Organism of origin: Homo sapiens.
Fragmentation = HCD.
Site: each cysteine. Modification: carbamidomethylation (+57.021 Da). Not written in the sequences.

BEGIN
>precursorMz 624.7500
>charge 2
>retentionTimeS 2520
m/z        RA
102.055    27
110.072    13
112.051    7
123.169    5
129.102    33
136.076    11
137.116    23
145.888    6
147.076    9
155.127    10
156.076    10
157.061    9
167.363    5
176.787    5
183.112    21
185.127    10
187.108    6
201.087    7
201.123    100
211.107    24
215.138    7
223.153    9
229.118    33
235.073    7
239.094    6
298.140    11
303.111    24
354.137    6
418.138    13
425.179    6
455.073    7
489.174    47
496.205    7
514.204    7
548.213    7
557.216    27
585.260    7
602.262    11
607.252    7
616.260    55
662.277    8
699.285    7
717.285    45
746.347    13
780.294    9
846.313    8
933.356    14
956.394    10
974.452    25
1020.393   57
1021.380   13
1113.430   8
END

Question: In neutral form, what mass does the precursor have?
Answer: 1247.485 Da [(m/z − 1.00728) × 2].

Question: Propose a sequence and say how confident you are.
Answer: {"EVSSEDIADM(ox)H": "probable"}

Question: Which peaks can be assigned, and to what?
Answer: {"a1+": 102.055, "imm H": 110.072, "y1+": 156.076, "int IA": 185.127, "int VS": 187.108, "a2+": 201.123, "b2-H2O+": 211.107, "b2+": 229.118, "b3-H2O+": 298.140, "y2+": 303.111, "y3-CH4SO+": 354.137, "y3+": 418.138, "y4-CH4SO+": 425.179, "y4+": 489.174, "y5+": 602.262, "y6+": 717.285, "y8+": 933.356, "y9-CH4SO+": 956.394, "y9+": 1020.393}

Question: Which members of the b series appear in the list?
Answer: b2.

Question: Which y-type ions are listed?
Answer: y1, y2, y3, y4, y5, y6, y8 and y9.

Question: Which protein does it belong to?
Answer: Phosphatidylinositol 5-phosphate 4-kinase type-2 gamma (PIP4K2C, Q8TBX8), residues 153 to 163.